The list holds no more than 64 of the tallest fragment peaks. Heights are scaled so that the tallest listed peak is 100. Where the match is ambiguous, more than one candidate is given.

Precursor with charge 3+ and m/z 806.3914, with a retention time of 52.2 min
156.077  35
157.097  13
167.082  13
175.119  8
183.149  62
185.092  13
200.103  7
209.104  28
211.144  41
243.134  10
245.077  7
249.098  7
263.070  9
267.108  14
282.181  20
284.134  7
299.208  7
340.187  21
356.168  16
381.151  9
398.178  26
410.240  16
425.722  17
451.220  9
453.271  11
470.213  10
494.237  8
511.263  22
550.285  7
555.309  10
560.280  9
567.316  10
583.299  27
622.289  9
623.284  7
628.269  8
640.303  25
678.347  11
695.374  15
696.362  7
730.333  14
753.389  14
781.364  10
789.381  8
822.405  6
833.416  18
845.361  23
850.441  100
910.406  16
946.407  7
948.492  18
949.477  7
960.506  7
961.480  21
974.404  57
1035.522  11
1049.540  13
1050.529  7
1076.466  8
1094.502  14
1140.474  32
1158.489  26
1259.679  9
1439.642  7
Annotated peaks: 156.08 -> y1 | 284.13 -> y2 | 398.18 -> y3 | 511.26 -> y4 | 640.30 -> y5 | 753.39 -> y6 | 850.44 -> y7 | 425.72 -> y7++ | 1049.54 -> y9 | 1259.68 -> y11 | 209.10 -> b2 | 356.17 -> b3 | 470.21 -> b5 | 583.30 -> b6 | 730.33 -> b7 | 845.36 -> b8 | 974.40 -> b9 | 1158.49 -> b11 | 628.27 -> b12++ | 267.11 -> y2-NH3 | 381.15 -> y3-NH3 | 494.24 -> y4-NH3 | 622.29 -> y5-H2O | 623.28 -> y5-NH3 | 833.42 -> y7-NH3 | 961.48 -> y8-NH3 | 781.36 -> b8-CH4SO | 910.41 -> b9-CH4SO | 1140.47 -> b11-H2O | 946.41 -> a9 | 157.10 -> PS-CO internal | 167.08 -> PS-H2O internal | 183.15 -> PL-CO internal | 185.09 -> PS internal | 200.10 -> AQ internal | 211.14 -> PL internal | 243.13 -> LE internal | 245.08 -> DE internal | 263.07 -> M[Oxidation]D internal | 282.18 -> PLA internal | 340.19 -> PLE internal | 410.24 -> PLAQ internal | 453.27 -> PLEL internal | 567.32 -> PLELN internal | 695.37 -> PLELNQ internal
Top hit: AHFGGIM[Oxidation]DEPSPLAQPLELNQH, probability 0.99
Modifications: oxidation on M7 | Elemental formula: C106H161N29O34S | Theoretical neutral mass: 2416.1481 Da | Mass error: +1.7 ppm | Intensity explained: 84% | Bond coverage: 17 of 21 | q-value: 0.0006 | Protein match: Isoform 4 of Acetyl-CoA carboxylase 1 (ACACA, Q13085-4) | Protein positions: 32-53 | Species: Homo sapiens | Neutral mass: 2416.152 Da | Cleavage: one end was not made by the enzyme | Order taken from the database: A1-H2, P10-S11, A14-Q15

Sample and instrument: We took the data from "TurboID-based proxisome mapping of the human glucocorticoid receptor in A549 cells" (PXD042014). Species sampled: Homo sapiens. Sample conditions: strain: A549; material: cells; extract: streptavidin pull-down of biotinylated proteins. The protein sample was treated with trypsin for digestion. Instrument: Q Exactive HF (fragmentation by HCD).